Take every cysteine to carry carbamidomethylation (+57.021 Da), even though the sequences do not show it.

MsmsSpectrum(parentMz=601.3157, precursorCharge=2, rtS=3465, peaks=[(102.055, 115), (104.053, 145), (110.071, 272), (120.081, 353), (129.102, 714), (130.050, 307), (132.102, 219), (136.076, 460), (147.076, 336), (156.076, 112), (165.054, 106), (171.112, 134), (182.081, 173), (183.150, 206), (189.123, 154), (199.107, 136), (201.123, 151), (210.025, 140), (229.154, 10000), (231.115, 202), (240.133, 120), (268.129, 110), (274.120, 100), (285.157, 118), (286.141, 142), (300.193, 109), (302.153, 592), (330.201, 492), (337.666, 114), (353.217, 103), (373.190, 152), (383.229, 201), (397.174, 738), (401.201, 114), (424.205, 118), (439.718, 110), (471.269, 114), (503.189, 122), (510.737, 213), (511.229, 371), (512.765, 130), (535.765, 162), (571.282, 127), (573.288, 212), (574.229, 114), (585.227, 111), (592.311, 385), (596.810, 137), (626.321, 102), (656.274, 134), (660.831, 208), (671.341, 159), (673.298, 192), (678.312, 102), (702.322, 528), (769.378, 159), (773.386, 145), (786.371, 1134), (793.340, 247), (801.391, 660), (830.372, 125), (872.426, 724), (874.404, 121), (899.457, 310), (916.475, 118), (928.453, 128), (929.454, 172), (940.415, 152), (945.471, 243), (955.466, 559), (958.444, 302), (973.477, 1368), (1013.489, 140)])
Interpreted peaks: y1 +L at 132.102, y2 +P at 229.154, y3 +T at 330.201, y9 at 945.471, b6 at 571.282, b6++ at 286.141, b7 +M at 702.322, b8 +V at 801.391, b8++ at 401.201, b9 +A at 872.426, b10 +T at 973.477, b11++ +P at 535.765, y4-H2O at 383.229, b3-NH3 at 240.133, b10-H2O at 955.466, precursor-H2O++ at 592.311, int. VA at 171.112, int. TP at 199.107, int. MV at 231.115, int. MVA at 302.153, imm E at 102.055, imm M at 104.053
Likeliest peptide: KAGAENMVATPL, probability 99%
PTMs: none | Precursor error: -0.3 ppm | Bonds covered: 7 of 11 | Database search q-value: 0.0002 | Source protein: Anillin (ANLN, Q9NQW6) | Location: 837-848 | Organism: Homo sapiens

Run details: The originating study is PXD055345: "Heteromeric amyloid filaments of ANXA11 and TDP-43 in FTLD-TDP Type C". This sample is of Homo sapiens origin. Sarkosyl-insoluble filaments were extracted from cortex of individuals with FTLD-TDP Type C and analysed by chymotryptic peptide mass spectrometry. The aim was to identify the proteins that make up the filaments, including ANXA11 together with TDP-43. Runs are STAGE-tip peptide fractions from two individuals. The sample: material: prefrontal cortex, sarkosyl-insoluble filament extract; clinical group: FTLD-TDP type C; extract: sarkosyl-insoluble, chymotrypsin digest; fraction: 2. Protein cleavage by chymotrypsin. Recorded with HCD fragmentation (instrument: Q Exactive Plus).